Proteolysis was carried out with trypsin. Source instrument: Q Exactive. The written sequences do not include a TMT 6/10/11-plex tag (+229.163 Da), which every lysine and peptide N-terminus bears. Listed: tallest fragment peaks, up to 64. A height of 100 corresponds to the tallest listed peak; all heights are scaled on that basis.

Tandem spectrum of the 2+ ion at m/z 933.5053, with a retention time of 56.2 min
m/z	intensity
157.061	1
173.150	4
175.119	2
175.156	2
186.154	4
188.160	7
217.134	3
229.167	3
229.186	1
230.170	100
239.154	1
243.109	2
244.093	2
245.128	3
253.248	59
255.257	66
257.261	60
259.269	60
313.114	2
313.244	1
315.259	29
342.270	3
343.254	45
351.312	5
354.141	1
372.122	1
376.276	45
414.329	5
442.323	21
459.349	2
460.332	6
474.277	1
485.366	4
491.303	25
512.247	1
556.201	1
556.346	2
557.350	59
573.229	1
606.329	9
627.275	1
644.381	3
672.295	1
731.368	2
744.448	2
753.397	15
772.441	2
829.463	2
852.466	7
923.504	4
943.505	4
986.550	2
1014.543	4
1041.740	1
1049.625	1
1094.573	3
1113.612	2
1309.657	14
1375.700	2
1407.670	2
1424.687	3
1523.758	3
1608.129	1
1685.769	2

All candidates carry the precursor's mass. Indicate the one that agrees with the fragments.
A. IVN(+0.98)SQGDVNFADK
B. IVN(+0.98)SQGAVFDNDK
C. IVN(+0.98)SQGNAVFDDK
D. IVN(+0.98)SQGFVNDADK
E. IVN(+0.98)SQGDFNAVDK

Best fit: C
Count the b and y ions that match: 13 for A, 13 for B, 20 for C, 13 for D and 13 for E.

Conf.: confident
Peak annotations: {"tag ion": 230.170, "internal GNA": 243.109, "a1": 315.259, "b1": 343.254, "y1": 376.276, "a2": 414.329, "b2": 442.323, "y2-NH3": 474.277, "y2": 491.303, "b3": 557.350, "y3": 606.329, "b4": 644.381, "a5": 744.448, "y4": 753.397, "b5": 772.441, "b6": 829.463, "y5": 852.466, "y6": 923.504, "b7": 943.505, "a8": 986.550, "b8": 1014.543, "y8": 1094.573, "b9": 1113.612, "y10": 1309.657, "b11": 1375.700, "y11-NH3": 1407.670, "y11": 1424.687, "y12": 1523.758}